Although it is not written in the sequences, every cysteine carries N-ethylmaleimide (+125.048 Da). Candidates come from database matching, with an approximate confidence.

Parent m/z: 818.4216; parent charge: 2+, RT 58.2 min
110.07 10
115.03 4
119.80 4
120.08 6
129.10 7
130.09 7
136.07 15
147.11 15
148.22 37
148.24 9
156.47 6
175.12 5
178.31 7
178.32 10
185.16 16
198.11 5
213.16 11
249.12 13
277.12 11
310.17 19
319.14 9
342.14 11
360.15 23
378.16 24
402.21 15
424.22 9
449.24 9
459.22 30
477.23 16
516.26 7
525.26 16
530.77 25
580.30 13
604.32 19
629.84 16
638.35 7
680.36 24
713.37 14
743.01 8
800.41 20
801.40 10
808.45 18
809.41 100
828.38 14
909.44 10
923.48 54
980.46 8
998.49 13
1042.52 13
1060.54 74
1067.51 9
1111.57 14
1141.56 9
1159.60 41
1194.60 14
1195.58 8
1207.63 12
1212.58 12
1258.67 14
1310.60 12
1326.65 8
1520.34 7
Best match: EFTVVHN(deam)GIITNYK, probability 99%
Elemental formula: C75H114N18O23; Theoretical neutral mass: 1634.8304 Da; Mass error: -1.1 ppm; Share of listed intensity explained: 70%; Backbone bonds with an ion: 11 of 13; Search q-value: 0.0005; Precursor neutral mass: 1634.829 Da
Ions assigned: 110.07 imm H, 120.08 imm F, 129.10 y1-H2O, 130.09 y1-NH3, 136.07 imm Y, 147.11 y1, 249.12 a2, 277.12 b2, 310.17 y2, 360.15 b3-H2O, 378.16 b3, 424.22 y3, 449.24 a4, 459.22 b4-H2O, 477.23 b4, 525.26 y4, 530.77 y9 2+, 580.30 y10 2+, 629.84 y11 2+, 638.35 y5, 680.36 y12 2+, 808.45 y7, 809.41 prec-H2O 2+, 828.38 b7, 923.48 y8, 998.49 b9, 1042.52 y9-H2O, 1060.54 y9, 1111.57 b10, 1159.60 y10, 1194.60 b11-H2O, 1195.58 b11-NH3, 1258.67 y11, 1326.65 b12

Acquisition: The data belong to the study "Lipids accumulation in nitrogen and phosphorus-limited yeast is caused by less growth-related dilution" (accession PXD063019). Species in the dataset: Yarrowia lipolytica and Rhodotorula toruloides. Recorded for this sample: strain: IFO0880; material: cells; method: label-free data-dependent acquisition, Orbitrap Fusion Lumos. Cleavage enzyme: trypsin. Fragmentation used: HCD.